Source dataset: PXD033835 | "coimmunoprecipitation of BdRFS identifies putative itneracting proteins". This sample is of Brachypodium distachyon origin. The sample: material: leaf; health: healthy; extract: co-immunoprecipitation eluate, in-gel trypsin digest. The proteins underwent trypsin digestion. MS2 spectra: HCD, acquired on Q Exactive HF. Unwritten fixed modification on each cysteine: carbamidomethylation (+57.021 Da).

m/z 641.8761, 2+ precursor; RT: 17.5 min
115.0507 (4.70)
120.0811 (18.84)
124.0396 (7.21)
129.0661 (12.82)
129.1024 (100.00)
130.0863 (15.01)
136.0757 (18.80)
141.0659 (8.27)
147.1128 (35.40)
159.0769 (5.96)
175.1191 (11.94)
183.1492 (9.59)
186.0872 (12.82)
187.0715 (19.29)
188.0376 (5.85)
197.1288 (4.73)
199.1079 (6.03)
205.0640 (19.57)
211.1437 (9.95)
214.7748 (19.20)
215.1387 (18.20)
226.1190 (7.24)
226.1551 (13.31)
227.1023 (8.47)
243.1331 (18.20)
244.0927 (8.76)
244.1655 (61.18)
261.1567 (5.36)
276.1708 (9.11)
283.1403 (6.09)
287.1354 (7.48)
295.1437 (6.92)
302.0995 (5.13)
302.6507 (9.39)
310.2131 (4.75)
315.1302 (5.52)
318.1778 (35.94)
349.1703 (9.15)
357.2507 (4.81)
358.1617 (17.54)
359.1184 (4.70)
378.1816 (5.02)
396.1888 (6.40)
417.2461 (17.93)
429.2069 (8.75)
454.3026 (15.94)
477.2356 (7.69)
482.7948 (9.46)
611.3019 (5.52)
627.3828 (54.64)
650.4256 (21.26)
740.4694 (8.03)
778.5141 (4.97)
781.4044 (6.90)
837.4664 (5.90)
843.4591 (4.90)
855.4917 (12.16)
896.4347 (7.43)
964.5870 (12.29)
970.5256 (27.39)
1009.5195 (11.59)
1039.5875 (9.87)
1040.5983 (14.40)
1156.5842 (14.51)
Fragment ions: {"120.08": "imm(F)", "129.10": "y1-H2O", "130.09": "y1-NH3", "147.11": "y1", "215.14": "a2", "226.16": "y2-H2O", "243.13": "b2", "244.17": "y2", "310.21": "internal VPL", "357.25": "y3", "358.16": "b3", "454.30": "y4", "650.43": "y6", "778.51": "y7", "1039.59": "b9", "1040.60": "y9"}
Interpretation: IEDFKPVPLPK
Probability: 99%
Alternative assignments: none close
Mods: none; Elemental formula: C62H99N13O16; Backbone bonds with an ion: 8 of 10; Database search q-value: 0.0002; Neutral mass: 1281.738 Da